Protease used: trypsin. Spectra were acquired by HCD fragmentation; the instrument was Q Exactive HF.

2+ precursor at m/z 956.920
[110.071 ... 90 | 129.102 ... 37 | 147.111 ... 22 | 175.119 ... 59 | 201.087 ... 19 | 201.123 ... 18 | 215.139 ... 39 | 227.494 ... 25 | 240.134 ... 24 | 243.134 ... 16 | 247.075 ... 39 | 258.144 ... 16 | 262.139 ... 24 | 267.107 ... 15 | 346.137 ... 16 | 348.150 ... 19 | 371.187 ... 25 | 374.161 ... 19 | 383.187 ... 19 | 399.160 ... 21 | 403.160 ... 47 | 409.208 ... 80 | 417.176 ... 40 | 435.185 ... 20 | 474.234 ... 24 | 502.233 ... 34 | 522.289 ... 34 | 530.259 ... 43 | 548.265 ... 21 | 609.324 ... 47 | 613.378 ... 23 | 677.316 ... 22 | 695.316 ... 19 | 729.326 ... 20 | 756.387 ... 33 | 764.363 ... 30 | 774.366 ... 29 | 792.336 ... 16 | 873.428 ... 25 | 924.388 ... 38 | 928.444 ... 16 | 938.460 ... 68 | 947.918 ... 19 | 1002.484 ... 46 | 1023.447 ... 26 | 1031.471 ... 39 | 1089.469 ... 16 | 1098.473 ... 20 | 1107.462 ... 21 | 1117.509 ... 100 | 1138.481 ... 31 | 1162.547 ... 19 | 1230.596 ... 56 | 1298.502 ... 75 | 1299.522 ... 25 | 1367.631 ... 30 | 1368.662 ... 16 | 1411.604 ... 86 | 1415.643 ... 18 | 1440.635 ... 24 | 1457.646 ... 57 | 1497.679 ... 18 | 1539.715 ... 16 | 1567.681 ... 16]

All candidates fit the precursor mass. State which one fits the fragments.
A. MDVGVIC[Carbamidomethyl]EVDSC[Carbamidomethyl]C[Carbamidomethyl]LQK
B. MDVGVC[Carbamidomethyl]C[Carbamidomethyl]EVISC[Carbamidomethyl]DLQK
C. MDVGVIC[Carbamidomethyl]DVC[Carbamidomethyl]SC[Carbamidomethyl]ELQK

Candidate C: MDVGVIC[Carbamidomethyl]DVC[Carbamidomethyl]SC[Carbamidomethyl]ELQK. b and y ions with a match: 9 for A, 7 for B and 13 for C.

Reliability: confident, 99%
Fragment ions: 129.102 (y1-18) | 147.111 (y1) | 247.075 (b2) | 258.144 (y2-17) | 346.137 (b3) | 403.160 (b4) | 474.234 (a5) | 502.233 (b5) | 677.316 (y5) | 764.363 (y6) | 924.388 (y7) | 947.918 (parent-18^2) | 1023.447 (y8) | 1138.481 (y9) | 1298.502 (y10) | 1411.604 (y11) | 1567.681 (y13)
Looks chimeric with: ELNSNHDGADETSEKEQQEAIEHIDEVQNEIDR (4+, m/z 956.18): 175.119 (y1) | 243.134 (b2) | 774.366 (y6) | 1002.484 (y8) | 1117.509 (y9) | 1230.596 (y10)